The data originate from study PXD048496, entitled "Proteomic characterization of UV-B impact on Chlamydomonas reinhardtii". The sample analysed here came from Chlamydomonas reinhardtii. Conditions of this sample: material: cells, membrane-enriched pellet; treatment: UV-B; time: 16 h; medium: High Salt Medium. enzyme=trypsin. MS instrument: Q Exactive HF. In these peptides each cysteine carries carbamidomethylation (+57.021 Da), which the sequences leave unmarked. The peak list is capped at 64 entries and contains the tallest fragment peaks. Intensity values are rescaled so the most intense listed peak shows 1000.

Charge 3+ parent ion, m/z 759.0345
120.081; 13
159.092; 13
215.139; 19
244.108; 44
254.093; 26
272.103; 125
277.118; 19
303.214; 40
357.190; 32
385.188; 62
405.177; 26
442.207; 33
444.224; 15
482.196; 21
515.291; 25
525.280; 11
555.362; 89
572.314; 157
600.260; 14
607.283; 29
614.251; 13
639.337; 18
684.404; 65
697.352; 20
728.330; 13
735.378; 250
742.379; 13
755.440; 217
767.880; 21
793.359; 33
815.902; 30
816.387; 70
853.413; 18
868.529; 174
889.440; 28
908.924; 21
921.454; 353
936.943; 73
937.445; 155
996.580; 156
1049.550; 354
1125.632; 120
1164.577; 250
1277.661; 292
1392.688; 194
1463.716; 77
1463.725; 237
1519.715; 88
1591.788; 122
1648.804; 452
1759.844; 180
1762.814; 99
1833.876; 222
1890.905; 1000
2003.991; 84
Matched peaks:
  1890.905 y18
  1648.804 y15
  1049.550 y8
  921.454 y7
  1277.661 y10
  1164.577 y9
  735.378 y6
  1463.725 y12
  1833.876 y17
  1392.688 y11
  1759.844 y16-NH3
  572.314 y5
  937.445 y18-NH3 2+
  272.103 b2
  1591.788 y14
  2003.991 y19
  936.943 y18-H2O 2+
  816.387 y15-NH3 2+
  385.188 b3
  244.108 a2
  303.214 y2
  442.207 b4
  357.190 a3
  815.902 y15-H2O 2+
  254.093 b2-H2O
  515.291 y4
  767.880 y13 2+
  908.924 y17-NH3 2+
  639.337 y10 2+
  159.092 Imm-W
  525.280 y8 2+
Leading candidate: [Formyl]-GWLGGQGGAADLDKWYGPDRK (0.80)